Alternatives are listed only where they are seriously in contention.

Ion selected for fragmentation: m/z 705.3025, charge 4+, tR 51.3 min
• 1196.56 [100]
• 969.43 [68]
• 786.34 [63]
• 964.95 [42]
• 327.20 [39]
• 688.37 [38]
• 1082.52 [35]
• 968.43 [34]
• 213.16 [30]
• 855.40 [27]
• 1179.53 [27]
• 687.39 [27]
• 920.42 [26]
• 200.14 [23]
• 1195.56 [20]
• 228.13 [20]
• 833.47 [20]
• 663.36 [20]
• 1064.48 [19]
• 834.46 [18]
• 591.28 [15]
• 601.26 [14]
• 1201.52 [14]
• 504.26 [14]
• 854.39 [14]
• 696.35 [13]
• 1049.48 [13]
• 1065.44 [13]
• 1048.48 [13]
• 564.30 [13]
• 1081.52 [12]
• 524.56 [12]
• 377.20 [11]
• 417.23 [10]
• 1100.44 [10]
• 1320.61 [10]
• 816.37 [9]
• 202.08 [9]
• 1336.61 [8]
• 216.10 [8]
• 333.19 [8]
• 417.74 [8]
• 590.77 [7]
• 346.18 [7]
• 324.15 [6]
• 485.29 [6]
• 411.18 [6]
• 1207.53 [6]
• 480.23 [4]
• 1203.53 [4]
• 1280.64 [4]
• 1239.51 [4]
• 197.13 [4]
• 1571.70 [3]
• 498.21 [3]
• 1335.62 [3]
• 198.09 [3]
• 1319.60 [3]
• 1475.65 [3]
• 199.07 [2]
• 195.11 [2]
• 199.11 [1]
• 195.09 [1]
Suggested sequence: NSSWHSEGTGGFPSWHMNNSNGNWK
Estimated probability: 0.90
Modifications: none
Chemical formula: C122H164N38O39S
Calculated mass: 2817.1739 Da
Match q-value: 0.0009
Observed mass: 2817.181 Da
Stretches of unproven order: N1-S2, S3-G11, P13-W15, H16-N21, G22-N23, W24-K25
Peak labels: 202.08 = b2, 333.19 = y2, 504.26 = y4, 524.56 = y13^3, 601.26 = y10^2, 786.34 = y13^2, 1100.44 = b11, 1201.52 = y10

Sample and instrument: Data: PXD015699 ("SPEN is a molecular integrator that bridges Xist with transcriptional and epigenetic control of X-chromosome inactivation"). Origin (species): Mus musculus. The study asks how the Xist-binding protein SPEN mediates gene silencing during X-chromosome loss of activity in mouse embryos and embryonic stem cells. Proteomics after GFP-trap pull-down from nuclear extracts was used to identify protein partners of SPEN's SPOC domain. The protein sample was treated with trypsin for digestion. The instrument was Q Exactive HF-X, and the fragmentation method was HCD.